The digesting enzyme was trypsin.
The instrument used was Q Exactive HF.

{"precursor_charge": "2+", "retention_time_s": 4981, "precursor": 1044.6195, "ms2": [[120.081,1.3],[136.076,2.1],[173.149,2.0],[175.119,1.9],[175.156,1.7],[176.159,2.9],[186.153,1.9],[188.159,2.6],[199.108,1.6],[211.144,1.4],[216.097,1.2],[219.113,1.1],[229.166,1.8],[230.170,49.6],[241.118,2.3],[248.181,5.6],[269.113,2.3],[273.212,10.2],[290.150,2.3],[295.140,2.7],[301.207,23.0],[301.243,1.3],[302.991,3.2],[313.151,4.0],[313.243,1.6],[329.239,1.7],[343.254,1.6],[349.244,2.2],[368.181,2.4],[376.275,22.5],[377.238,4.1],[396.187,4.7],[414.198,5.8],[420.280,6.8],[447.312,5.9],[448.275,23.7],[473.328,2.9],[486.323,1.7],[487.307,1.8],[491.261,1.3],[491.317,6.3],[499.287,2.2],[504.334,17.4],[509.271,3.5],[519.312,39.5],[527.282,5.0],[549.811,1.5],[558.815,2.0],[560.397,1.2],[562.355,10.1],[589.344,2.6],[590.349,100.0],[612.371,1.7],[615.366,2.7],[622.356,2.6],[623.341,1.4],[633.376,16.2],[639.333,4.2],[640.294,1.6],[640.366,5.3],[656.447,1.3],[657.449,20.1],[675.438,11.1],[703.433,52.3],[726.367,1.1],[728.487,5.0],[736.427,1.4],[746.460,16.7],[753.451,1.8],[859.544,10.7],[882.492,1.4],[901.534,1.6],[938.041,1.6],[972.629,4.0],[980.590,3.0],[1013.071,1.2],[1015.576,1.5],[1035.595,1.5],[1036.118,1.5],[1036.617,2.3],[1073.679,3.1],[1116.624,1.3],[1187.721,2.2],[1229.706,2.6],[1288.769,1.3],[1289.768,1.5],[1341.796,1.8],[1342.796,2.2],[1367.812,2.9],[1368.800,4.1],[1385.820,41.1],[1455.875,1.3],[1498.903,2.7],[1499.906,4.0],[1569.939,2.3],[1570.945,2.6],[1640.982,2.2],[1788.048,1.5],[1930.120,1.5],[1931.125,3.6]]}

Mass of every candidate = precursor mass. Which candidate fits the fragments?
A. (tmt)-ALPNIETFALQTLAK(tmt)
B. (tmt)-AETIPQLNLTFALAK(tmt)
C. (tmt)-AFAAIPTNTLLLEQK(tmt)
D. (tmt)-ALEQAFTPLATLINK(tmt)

C. How many b and y ions match? 6 for A, 5 for B, 25 for C and 3 for D.

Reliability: 0.99
Annotated peaks: y1 (376.28); y2 (504.33); y3 (633.38); y4 (746.46); y5 (859.54); y6 (972.63); y7 (1073.68); y8 (1187.72); y9 (1288.77); y10 (1385.82); y11 (1498.90); y12 (1569.94); y13 (1640.98); y14 (1788.05); b1 (301.21); b2 (448.28); b3 (519.31); b4 (590.35); b5 (703.43); b7 (901.53); b8 (1015.58); b9 (1116.62); b10 (1229.71); b11 (1342.80); b12 (1455.88); y2-H2O (486.32); y2-NH3 (487.31); y3-H2O (615.37); y10-H2O (1367.81); y10-NH3 (1368.80); a1 (273.21); a2 (420.28); a3 (491.32); a4 (562.36); a5 (675.44); precursor-NH3 2+ (1036.12); int. PT (199.11); int. IP (211.14); int. TN (216.10); int. FA (219.11); int. FAA (290.15); int. PTN-H2O (295.14); int. PTN (313.15); int. PTNT (414.20); int. PTNTL (527.28); int. PTNTLL (640.37); immonium F (120.08); intact tag (230.17); precursor-NH3 2+ isotope (1036.62); y9 isotope (1289.77); y11 isotope (1499.91); y12 isotope (1570.95)